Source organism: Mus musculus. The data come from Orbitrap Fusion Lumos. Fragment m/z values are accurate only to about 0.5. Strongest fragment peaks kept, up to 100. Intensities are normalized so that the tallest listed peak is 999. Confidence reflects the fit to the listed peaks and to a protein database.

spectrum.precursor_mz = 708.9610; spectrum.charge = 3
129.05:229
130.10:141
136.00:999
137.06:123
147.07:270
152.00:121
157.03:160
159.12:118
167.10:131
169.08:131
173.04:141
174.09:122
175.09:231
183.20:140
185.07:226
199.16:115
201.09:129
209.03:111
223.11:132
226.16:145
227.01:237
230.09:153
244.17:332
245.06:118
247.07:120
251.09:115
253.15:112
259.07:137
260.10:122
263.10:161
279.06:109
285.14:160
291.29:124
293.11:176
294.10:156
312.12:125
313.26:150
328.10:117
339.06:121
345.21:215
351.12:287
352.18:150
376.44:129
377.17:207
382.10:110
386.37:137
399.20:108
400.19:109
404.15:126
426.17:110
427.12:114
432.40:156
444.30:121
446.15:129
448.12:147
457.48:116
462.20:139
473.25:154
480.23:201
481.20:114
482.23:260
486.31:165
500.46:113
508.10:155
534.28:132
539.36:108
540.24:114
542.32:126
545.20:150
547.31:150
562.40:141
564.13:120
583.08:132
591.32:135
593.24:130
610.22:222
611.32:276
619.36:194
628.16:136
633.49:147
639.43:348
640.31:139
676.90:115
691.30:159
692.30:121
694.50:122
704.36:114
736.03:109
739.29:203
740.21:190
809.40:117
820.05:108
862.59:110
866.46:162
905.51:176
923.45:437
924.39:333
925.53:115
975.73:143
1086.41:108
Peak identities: 147.07 y1 +K | 377.17 y3 +MV | 639.43 y5 +FD | 809.40 y7 +GL | 866.46 y8 +G | 923.45 y9 +G | 129.05 b2 +GA | 400.19 b5 +SSP | 285.14 b4-H2O | 136.00 imm(Y) | 640.31 y5 13C
Possible identities:
1. GASSPDMEPS(ph)YGGGLFDMVK, 45%
2. GASS(ph)PDMEPSYGGGLFDMVK, 45%
3. GAS(ph)SPDMEPSYGGGLFDMVK, 5%
These differ only in where the modification sits.